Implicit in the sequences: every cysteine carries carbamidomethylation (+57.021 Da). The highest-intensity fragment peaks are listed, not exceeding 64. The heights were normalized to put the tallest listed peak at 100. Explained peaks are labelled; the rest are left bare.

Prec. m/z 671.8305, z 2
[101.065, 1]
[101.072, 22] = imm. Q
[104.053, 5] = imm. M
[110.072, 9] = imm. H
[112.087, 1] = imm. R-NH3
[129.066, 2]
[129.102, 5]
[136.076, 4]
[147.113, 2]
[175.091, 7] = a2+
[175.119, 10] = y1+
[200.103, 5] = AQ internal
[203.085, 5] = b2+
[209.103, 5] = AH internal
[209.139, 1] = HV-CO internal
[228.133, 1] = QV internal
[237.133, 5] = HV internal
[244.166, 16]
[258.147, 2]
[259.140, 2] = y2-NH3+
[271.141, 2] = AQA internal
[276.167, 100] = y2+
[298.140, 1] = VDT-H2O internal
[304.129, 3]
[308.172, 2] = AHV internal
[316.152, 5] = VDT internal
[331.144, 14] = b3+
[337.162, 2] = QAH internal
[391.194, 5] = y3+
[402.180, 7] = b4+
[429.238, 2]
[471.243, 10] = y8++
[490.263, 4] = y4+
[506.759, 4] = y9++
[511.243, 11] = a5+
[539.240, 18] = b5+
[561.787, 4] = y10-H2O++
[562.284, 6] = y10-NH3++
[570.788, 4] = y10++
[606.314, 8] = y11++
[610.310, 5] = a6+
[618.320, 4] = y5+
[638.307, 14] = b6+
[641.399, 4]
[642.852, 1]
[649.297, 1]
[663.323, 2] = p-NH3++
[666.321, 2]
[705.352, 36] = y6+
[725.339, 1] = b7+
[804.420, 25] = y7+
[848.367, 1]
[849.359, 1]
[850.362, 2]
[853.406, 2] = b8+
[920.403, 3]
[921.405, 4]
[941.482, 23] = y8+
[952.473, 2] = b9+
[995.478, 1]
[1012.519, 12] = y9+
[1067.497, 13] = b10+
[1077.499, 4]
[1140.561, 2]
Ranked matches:
1. MAQAHVSQVDTR (99%)
Modified residues: none | Molecular formula: C54H91N19O19S | Intensity explained: 87% | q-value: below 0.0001 | Organism: Myxococcus xanthus | Neutral mass: 1341.646 Da | Order taken from the database: none

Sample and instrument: The specimen is from Myxococcus xanthus DK 1622. Experimental condition: strain: DK1622 derivative. Proteins were subjected to digestion with trypsin. The mass spectrometer was Q Exactive.